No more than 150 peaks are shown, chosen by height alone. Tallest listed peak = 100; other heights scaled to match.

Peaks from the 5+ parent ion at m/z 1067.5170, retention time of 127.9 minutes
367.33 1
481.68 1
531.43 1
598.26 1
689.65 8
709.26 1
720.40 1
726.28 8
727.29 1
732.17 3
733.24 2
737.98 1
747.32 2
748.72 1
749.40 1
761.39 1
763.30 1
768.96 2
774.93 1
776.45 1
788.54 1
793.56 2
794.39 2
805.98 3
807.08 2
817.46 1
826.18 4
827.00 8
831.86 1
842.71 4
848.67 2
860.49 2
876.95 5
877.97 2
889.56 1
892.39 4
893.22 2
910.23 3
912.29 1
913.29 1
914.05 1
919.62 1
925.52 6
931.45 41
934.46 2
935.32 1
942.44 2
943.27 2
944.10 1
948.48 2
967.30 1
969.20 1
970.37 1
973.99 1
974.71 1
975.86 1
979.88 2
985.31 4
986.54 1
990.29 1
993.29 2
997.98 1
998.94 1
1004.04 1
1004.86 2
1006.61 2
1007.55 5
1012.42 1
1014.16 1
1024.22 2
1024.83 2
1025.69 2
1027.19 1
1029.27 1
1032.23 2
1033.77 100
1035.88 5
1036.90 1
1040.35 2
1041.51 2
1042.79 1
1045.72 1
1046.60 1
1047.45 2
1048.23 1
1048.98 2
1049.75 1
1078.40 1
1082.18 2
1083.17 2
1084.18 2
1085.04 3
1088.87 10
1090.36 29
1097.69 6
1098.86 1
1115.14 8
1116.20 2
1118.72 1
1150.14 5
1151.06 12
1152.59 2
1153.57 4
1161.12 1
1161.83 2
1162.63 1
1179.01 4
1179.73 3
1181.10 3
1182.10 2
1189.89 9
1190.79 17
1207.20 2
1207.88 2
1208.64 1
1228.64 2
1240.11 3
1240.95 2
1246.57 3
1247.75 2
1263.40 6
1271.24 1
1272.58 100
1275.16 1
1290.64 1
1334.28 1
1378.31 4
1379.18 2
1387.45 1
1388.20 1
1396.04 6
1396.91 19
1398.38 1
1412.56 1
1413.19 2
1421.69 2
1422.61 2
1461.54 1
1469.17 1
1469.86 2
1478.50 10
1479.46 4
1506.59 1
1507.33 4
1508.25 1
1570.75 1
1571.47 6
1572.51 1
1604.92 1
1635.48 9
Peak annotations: 848.67 = y3 +DK(+229.16)K(+229.16), 876.95 = y10++, 1033.77 = y13++ +PTD, 1097.69 = y14++ +Q, 1189.89 = y16++ +GQ, 931.45 = y20+++, 1115.14 = b16++, 1378.31 = b22++, 1478.50 = b24++ +SL, 1088.87 = y14-H2O++
Putative peptide: (+229.16)-M(+15.99)QELYGDGK(+229.16)DGDTQTDAGGEPDSLGQQPTDTPYEWDLDK(+229.16)K(+229.16)
Estimated confidence: confident
Elemental formula: C218[13C]16H358N52[15N]4O83S
Monoisotopic mass: 5332.5653 Da
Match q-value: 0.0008
From protein: 17S U2 SnRNP complex component HTATSF1 (HTATSF1, O43719)
Protein positions: 18-57
Species: Homo sapiens
Order taken from the database: M1-D16, A17-E20, P21-D22, S23-L24, G25-Q26, P28-D30, T31-L37, D38-K40

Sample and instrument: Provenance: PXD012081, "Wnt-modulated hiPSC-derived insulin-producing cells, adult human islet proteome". Material from Homo sapiens was analysed. Sample details: run type: fraction series; material: hiPSC-derived pancreatic endocrine cells and adult pancreatic islets (mixed in TMT pool); extract: basic pH reversed-phase peptide fraction. For digestion, trypsin was used. Acquired on Orbitrap Fusion with CID. Fragment m/z values are accurate only to about 0.5.